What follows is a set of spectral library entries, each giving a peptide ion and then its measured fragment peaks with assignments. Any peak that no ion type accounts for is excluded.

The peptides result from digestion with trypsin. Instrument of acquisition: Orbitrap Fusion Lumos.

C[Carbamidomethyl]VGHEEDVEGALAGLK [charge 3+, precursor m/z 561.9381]
-----
102.055=160 = Imm-E
129.102=116 = y1-H2O
130.086=75 = y1-NH3
133.043=69 = a1
147.112=185 = y1
195.088=76 = int GH
232.111=170 = a2
242.150=85 = int GAL
260.196=115 = y2
317.217=205 = y3
388.253=219 = y4
405.149=76 = b7-H2O++
501.338=169 = y5
583.228=80 = b5
629.397=654 = y7
712.276=74 = b6
740.428=108 = y8-H2O
758.438=423 = y8
827.295=999 = b7
926.366=122 = b8
-----
Confidence: 0.99